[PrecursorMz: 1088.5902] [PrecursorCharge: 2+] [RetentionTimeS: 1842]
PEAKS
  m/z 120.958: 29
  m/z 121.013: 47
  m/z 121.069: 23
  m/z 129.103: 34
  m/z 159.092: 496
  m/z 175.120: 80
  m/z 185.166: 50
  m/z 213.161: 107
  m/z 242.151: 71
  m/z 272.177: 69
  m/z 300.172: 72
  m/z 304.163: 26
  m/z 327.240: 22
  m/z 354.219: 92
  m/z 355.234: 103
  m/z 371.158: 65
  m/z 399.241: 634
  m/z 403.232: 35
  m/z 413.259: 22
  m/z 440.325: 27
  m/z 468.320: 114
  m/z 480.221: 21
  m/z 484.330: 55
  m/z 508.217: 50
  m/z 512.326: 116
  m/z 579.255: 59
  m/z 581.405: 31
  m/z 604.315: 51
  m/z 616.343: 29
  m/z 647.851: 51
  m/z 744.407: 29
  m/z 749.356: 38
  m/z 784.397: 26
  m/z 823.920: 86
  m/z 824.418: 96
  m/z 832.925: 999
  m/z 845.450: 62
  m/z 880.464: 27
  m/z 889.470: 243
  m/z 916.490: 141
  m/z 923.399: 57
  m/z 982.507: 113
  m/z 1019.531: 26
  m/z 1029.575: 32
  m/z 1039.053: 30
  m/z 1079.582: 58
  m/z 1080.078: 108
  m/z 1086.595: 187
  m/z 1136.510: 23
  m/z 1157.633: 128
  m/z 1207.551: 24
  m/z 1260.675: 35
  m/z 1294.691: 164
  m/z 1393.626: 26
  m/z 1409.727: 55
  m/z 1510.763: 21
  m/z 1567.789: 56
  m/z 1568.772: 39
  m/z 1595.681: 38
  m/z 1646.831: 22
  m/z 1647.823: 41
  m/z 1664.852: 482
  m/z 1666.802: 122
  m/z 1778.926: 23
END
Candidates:
#1 VLWLPGTDHAGIATQNVVER | 99%
Modified residues: none
Error: +10.2 ppm
Backbone bonds with an ion: 18 of 19
Precursor neutral mass: 2175.166 Da
Residues the ladder does not order: N16-V17
Ion assignments:
159.092	imm(W)
175.120	y1
185.166	a2
213.161	b2
242.151	int(AGI)
272.177	int(LW-CO)
300.172	int(LW)
304.163	y2
371.158	int(PGTD)
399.241	b3
403.232	y3
413.259	int(LWL)
484.330	a4
508.217	int(PGTDH)
512.326	b4
579.255	int(PGTDHA)
616.343	y5
647.851	y12(2+)
744.407	y6
784.397	y15(2+)
823.920	y16-H2O(2+)
824.418	y16-NH3(2+)
832.925	y16(2+)
845.450	y7
880.464	y17-H2O(2+)
889.470	y17(2+)
916.490	y8
982.507	y18(2+)
1019.531	b9
1029.575	y9
1039.053	y19(2+)
1079.582	prec-H2O(2+)
1080.078	prec-NH3(2+)
1086.595	y10
1157.633	y11
1260.675	b12
1294.691	y12
1409.727	y13
1510.763	y14
1567.789	y15
1646.831	y16-H2O
1647.823	y16-NH3
1664.852	y16

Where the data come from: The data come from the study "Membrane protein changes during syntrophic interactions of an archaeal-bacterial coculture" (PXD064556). The study covers Nitratidesulfovibrio vulgaris str. Hildenborough and Methanococcus maripaludis S2. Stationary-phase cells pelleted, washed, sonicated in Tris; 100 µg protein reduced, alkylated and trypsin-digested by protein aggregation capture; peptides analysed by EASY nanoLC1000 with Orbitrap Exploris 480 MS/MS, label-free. Sample details: material: whole cells; medium: CCMA medium, anaerobic, 37 °C; time: stationary phase. The enzyme used for digestion was trypsin. Instrument used: Orbitrap Exploris 480. Fragmentation used: HCD.